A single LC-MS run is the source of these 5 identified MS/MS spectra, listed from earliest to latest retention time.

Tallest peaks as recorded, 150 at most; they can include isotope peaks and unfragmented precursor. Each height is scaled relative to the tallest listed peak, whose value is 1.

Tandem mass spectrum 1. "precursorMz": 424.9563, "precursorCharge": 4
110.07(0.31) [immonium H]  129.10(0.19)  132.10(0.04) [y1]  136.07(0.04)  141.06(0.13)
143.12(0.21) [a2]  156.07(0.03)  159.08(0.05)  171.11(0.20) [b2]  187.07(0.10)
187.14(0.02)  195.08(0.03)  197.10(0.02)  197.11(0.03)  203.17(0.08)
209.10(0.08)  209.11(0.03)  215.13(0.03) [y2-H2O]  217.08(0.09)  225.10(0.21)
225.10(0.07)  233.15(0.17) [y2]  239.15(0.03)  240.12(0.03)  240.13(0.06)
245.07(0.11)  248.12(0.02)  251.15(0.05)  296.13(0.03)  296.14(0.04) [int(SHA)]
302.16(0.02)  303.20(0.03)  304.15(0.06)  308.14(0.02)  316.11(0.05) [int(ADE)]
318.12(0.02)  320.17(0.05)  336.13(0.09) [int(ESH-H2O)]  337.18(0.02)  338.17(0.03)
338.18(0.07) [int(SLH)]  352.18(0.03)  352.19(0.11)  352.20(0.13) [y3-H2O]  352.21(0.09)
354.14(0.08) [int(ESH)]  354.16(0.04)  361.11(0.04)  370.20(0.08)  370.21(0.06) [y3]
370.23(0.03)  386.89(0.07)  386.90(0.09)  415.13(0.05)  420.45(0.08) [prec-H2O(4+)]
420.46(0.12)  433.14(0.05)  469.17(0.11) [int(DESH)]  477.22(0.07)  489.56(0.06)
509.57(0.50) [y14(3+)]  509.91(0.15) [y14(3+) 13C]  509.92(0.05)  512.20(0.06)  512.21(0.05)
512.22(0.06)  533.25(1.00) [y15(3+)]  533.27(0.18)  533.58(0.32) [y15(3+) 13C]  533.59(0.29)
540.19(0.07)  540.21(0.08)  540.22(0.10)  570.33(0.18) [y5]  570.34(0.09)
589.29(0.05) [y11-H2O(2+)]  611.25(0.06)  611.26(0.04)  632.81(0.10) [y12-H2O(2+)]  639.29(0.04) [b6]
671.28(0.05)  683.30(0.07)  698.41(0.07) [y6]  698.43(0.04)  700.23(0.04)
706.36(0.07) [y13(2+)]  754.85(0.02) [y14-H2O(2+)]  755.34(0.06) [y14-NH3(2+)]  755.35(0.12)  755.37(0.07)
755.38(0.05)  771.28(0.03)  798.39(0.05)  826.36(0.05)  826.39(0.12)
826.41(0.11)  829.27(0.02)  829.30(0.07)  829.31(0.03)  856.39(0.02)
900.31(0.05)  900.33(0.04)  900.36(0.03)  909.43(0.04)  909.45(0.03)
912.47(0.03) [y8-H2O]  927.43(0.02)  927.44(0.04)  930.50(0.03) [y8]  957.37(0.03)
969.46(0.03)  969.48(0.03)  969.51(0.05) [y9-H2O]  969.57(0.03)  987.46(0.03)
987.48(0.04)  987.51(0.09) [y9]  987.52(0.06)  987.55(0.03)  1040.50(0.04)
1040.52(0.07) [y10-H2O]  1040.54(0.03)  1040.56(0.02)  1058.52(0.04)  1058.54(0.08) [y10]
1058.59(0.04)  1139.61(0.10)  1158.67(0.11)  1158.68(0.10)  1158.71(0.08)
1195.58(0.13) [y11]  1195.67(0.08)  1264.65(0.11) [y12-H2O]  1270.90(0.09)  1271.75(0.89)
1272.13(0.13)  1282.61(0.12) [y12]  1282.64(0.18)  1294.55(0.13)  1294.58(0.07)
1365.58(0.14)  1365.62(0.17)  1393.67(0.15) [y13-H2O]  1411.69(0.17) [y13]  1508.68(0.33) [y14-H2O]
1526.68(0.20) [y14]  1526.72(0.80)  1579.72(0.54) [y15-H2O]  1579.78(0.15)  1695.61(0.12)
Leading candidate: VADESHAGCEKSLHTL - confident
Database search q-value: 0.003

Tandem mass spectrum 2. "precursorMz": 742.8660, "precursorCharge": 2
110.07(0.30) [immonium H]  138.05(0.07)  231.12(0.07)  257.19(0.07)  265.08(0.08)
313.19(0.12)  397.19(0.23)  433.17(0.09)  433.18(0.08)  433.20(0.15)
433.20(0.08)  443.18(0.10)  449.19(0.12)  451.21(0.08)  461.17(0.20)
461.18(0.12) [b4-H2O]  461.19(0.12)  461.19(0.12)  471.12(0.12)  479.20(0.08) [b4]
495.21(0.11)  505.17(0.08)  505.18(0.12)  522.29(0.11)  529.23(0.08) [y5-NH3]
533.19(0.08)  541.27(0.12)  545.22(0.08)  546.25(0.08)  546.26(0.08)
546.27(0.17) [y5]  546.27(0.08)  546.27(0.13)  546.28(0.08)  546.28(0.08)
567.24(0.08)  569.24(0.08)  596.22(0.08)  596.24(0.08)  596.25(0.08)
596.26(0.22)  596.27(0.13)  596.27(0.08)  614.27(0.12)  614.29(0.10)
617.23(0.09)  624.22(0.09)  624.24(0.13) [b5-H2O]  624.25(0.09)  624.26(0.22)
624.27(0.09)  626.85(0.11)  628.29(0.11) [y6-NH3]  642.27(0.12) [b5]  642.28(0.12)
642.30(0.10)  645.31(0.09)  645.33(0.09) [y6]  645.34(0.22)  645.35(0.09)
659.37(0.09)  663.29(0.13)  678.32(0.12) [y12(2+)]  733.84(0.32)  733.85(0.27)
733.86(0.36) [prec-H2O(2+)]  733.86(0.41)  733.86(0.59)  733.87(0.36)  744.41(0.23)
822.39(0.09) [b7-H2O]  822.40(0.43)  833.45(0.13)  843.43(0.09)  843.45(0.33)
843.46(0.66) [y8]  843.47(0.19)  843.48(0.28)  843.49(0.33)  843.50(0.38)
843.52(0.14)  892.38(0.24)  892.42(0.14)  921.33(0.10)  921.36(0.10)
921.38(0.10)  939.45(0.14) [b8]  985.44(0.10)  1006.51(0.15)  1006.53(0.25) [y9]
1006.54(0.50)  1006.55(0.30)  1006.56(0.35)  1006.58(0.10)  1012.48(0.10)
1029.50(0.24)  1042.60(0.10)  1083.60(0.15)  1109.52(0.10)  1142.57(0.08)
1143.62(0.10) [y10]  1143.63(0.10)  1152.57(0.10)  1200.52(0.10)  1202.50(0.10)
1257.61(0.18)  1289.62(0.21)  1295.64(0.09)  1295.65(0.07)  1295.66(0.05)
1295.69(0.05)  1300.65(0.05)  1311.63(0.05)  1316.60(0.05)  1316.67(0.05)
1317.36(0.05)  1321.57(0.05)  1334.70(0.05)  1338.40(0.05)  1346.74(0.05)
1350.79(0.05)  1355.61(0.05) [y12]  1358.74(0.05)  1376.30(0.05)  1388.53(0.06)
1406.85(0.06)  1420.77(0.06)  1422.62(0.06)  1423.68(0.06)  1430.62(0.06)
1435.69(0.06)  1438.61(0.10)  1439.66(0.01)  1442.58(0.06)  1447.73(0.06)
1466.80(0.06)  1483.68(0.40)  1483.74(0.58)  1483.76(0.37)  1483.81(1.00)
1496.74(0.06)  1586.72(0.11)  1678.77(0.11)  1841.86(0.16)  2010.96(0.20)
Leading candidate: EPDHYVVVGAQRD - fairly confident
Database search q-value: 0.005

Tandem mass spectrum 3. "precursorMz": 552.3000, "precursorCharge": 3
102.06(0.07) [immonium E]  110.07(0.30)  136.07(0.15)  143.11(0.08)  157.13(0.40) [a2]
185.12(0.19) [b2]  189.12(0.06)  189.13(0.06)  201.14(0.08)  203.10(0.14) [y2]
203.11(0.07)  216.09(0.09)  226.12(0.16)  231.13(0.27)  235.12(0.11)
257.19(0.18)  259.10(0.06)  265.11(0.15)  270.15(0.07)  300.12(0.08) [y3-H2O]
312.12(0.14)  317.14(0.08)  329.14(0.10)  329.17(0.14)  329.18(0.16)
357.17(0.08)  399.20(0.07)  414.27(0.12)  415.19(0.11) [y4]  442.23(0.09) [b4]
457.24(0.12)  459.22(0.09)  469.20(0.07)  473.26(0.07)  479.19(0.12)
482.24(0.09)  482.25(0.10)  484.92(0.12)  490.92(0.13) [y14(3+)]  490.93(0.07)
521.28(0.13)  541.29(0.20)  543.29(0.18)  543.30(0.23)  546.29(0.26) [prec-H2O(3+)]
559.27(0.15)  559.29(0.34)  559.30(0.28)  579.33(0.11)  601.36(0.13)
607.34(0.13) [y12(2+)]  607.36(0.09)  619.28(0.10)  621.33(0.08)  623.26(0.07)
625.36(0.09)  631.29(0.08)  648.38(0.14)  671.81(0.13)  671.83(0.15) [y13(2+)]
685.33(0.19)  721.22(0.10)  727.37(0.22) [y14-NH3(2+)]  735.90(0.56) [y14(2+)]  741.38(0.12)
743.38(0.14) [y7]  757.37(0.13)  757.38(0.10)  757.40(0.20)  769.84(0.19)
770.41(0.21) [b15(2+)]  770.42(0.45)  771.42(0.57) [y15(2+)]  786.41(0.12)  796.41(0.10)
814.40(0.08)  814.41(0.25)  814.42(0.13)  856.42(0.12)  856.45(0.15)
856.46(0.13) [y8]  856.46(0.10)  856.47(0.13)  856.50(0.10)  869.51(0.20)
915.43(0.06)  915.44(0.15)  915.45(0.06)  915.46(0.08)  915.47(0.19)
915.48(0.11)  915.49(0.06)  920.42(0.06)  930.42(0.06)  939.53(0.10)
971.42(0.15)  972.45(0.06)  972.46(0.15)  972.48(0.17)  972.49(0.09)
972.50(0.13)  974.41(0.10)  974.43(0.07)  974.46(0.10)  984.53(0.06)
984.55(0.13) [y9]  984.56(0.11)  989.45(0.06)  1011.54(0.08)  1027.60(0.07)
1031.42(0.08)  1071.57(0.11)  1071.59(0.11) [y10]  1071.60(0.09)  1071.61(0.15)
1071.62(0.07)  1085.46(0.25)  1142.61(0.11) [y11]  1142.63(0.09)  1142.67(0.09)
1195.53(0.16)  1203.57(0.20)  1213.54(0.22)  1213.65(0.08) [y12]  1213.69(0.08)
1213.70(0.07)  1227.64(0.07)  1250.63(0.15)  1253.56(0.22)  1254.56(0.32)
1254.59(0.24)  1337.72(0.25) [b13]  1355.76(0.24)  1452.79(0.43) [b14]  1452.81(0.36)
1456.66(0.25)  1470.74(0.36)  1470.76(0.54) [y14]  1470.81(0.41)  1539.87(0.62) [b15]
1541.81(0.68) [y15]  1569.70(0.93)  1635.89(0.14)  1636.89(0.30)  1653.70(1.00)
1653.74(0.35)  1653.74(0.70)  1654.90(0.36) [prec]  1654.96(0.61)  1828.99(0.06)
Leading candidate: LAQEAASKLTRAPDSP - confident
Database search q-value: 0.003

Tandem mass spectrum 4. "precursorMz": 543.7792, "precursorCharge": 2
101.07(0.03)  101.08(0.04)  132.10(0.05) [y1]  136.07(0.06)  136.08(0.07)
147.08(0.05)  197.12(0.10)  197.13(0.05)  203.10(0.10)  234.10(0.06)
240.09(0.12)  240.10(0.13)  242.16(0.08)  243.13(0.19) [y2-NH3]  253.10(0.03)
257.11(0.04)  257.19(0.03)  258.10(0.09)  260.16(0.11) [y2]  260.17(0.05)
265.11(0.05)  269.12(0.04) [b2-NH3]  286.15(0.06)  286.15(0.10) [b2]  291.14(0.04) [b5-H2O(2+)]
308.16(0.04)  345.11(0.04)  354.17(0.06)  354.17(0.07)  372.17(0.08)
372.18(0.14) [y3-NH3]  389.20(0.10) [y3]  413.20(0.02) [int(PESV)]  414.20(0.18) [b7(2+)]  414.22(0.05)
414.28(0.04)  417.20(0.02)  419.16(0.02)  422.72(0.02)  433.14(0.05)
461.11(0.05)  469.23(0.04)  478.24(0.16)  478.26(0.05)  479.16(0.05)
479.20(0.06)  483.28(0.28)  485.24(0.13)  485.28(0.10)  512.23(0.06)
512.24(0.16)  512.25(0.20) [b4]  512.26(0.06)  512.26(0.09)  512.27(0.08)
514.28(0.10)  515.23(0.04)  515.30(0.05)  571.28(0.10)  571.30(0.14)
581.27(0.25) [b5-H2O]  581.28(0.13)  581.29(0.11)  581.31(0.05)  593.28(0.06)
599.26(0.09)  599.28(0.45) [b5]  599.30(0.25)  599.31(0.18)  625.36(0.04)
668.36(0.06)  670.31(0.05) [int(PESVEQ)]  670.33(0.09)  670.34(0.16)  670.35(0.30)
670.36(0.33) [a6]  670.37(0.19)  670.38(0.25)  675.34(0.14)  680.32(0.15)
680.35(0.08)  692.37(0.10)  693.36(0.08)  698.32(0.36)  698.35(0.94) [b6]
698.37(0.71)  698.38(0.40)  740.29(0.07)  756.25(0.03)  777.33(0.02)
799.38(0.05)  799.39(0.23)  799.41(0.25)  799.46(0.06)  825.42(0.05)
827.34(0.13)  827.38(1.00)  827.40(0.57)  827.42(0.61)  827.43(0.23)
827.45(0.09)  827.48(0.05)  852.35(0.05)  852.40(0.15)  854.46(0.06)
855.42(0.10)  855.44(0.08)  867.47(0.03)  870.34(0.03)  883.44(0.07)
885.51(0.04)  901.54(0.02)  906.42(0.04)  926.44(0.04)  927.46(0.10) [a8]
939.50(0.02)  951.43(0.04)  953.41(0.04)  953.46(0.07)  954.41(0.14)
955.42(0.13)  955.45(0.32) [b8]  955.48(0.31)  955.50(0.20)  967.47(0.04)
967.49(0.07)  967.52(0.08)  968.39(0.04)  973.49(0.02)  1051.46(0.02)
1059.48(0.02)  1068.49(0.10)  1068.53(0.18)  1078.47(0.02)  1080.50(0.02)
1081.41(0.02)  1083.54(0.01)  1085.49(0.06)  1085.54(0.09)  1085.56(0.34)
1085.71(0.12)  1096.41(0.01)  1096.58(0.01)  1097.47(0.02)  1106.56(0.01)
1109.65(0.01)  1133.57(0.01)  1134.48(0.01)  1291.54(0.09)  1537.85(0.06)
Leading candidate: REPESVEQL - confident
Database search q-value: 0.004

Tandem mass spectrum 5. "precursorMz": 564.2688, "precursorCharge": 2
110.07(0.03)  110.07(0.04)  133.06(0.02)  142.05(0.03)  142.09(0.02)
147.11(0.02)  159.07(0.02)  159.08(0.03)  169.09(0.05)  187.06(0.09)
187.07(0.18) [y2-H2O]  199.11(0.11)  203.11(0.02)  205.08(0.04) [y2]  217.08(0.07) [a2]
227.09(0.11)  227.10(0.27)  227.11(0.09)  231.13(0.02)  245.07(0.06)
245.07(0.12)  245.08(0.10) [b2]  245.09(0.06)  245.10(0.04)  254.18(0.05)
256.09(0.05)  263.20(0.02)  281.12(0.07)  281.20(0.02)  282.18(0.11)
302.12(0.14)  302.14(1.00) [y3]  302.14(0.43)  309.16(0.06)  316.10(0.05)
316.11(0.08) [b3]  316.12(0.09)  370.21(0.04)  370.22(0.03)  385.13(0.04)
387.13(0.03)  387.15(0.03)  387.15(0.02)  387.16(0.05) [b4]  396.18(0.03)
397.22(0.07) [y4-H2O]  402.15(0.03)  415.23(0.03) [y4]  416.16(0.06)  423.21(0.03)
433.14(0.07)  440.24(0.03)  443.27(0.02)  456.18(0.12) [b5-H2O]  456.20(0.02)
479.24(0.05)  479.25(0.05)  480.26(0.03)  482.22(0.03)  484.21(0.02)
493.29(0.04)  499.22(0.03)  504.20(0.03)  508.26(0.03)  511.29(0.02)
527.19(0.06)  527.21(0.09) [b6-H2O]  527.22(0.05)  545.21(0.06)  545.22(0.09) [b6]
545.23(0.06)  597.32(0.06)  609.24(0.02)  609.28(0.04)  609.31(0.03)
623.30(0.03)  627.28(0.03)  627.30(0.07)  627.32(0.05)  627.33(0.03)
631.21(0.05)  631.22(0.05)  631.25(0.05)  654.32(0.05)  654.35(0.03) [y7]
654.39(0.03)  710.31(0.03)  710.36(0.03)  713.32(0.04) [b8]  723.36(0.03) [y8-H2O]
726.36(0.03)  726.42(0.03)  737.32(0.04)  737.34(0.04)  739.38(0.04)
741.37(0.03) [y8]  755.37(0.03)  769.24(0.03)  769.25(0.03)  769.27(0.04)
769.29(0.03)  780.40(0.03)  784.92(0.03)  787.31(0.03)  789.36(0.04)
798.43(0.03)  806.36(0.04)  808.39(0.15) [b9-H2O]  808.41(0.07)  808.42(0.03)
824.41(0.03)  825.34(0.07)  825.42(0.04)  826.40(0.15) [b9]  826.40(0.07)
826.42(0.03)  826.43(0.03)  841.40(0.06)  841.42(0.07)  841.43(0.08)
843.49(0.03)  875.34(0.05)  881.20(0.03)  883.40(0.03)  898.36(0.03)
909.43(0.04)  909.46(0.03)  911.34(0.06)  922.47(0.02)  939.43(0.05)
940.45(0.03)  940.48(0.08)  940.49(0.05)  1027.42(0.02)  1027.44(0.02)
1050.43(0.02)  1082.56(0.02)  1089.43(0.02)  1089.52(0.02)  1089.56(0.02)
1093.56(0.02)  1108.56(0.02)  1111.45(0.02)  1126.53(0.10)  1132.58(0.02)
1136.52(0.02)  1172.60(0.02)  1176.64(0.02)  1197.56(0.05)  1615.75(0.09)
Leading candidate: DEAASAPAIPEG - confident
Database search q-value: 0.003

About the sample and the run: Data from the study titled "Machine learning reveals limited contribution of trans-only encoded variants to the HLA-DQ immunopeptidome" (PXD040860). The sample was taken from Homo sapiens. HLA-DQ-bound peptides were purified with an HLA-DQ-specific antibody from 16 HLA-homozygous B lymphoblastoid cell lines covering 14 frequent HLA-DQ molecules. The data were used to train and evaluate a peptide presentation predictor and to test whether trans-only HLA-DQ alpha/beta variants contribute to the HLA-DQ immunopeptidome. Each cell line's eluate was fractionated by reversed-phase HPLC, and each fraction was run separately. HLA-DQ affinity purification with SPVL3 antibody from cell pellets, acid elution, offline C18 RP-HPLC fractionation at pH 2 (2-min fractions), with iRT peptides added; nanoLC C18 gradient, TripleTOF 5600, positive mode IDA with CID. The sample: run type: fraction series; strain: IHW09075; material: HLA-homozygous B lymphoblastoid cells; medium: RPMI with 15% fetal bovine serum and sodium pyruvate; extract: HLA-DQ-bound peptides (SPVL3 antibody affinity eluate); fraction: RP-HPLC fraction 17. No digest: the peptides were measured without adding a protease. Run on TripleTOF 5600.